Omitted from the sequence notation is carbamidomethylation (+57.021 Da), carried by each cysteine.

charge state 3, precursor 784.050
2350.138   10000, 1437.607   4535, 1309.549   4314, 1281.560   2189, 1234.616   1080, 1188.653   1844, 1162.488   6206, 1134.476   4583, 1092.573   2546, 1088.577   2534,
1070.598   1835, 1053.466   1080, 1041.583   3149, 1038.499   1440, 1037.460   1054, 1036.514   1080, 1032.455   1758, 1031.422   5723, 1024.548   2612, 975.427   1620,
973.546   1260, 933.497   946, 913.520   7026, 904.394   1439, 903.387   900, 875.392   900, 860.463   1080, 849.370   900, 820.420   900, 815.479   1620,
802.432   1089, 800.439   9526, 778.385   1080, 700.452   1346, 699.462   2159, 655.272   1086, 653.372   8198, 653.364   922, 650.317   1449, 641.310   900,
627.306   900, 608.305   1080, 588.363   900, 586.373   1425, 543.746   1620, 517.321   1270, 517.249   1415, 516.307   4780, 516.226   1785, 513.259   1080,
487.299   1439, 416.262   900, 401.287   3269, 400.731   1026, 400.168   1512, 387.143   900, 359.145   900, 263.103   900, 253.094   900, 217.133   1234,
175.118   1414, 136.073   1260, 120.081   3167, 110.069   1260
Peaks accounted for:
| m/z | ion |
|---|---|
| 110.069 | H immonium |
| 120.081 | F immonium |
| 175.118 | y1 |
| 253.094 | internal HD |
| 400.731 | y6(2+) |
| 401.287 | y3 |
| 516.226 | b9(2+) |
| 516.307 | y4 |
| 517.249 | b4 |
| 653.372 | y5 |
| 655.272 | b11(2+) |
| 778.385 | prec-NH3(3+) |
| 800.439 | y6 |
| 849.370 | b14(2+) |
| 903.387 | b7 |
| 913.520 | y7 |
| 975.427 | b16(2+) |
| 1024.548 | y8-NH3 |
| 1031.422 | b9 |
| 1041.583 | y8 |
| 1134.476 | a10 |
| 1162.488 | b10 |
| 1188.653 | y9 |
| 1281.560 | a11 |
| 1309.549 | b11 |
| 1437.607 | b12 |
Candidate: LSCRPCEAGMFQIFHDLLR [99%]
Theoretical neutral mass: 2349.1180 Da; Explained intensity: 59%; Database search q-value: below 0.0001; Observed mass: 2349.128 Da; Stretches of unproven order: L1-R4, P5-E7, A8-G9

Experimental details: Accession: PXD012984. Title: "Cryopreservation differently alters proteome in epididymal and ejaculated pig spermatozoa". Material from Sus scrofa domesticus was analysed. Recorded for this sample: material: spermatozoa. The proteins were cleaved with trypsin. The mass spectrometer was TripleTOF 5600.